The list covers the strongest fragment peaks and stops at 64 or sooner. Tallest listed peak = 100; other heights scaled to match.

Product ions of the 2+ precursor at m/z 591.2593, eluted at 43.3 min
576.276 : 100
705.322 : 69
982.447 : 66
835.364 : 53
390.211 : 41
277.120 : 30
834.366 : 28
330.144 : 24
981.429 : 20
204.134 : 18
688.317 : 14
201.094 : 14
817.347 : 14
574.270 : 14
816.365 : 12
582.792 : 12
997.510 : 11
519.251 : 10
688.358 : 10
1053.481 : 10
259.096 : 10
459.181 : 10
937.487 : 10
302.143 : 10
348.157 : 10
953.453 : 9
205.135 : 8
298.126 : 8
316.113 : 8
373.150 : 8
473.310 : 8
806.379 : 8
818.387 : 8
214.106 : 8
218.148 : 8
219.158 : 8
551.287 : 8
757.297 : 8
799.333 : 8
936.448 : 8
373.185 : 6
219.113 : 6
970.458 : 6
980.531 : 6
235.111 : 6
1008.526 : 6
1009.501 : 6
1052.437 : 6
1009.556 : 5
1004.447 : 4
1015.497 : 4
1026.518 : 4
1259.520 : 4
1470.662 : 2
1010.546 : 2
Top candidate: EAFEEGEWGK (very high)
Calculated mass: 1180.5037 Da | Matched intensity: 51%
Fragment assignments:
y2: 204.13
y3: 390.21
y4: 519.25
y5: 576.28
y6: 705.32
y7: 834.37
y8: 981.43
b3: 348.16
y3-NH3: 373.19
y7-H2O: 816.37
y7-NH3: 817.35
b3-H2O: 330.14
b4-H2O: 459.18
internal-AF: 219.11
internal-FE: 277.12
internal-EEG: 316.11
internal-GEW: 373.15

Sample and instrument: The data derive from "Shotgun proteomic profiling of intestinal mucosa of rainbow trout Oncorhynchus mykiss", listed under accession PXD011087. This sample is of Oncorhynchus mykiss origin. Recorded for this sample: material: posterior intestinal mucosa; treatment: Yersinia ruckeri biotype 2 (A7959-11) bath exposure; time: 3 days post exposure; extract: FASP tryptic digest. Proteins were digested with trypsin. The data come from TripleTOF 5600.